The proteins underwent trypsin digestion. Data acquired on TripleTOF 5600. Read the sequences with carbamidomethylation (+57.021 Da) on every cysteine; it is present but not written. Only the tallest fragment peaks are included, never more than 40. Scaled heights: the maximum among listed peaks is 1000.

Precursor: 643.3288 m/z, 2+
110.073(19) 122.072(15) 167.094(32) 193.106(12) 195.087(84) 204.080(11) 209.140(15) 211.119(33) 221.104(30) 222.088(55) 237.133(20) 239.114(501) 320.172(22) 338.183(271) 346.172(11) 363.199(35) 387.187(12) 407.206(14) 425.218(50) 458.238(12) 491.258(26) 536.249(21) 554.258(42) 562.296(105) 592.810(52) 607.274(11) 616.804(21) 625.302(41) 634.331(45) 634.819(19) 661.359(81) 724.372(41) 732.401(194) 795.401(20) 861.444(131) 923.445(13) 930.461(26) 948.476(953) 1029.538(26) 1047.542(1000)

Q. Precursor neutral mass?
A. It is 1284.643 Da, since (m/z − 1.00728) × 2 gives that value.

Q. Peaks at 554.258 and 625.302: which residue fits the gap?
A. The gap equals 71.044 and corresponds to alanine (A), which has a residue mass of 71.037.

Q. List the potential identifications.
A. {"THVSEAVAQSTR": "99%"}

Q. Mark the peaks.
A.
1047.542	y10
948.476	y9
239.114	b2
338.183	b3
732.401	y7
861.444	y8
562.296	y5
661.359	y6
592.810	y11++
425.218	b4
634.331	p-H2O++
554.258	b5
625.302	b6
724.372	b7
363.199	y3
211.119	a2
221.104	b2-H2O
930.461	y9-H2O
1029.538	y10-H2O
491.258	y4
320.172	b3-H2O
536.249	b5-H2O
237.133	int. HV
795.401	b8
110.073	imm(H)
634.819	p-NH3++
209.140	int. HV-CO
407.206	b4-H2O
387.187	int. VSEA
346.172	y3-NH3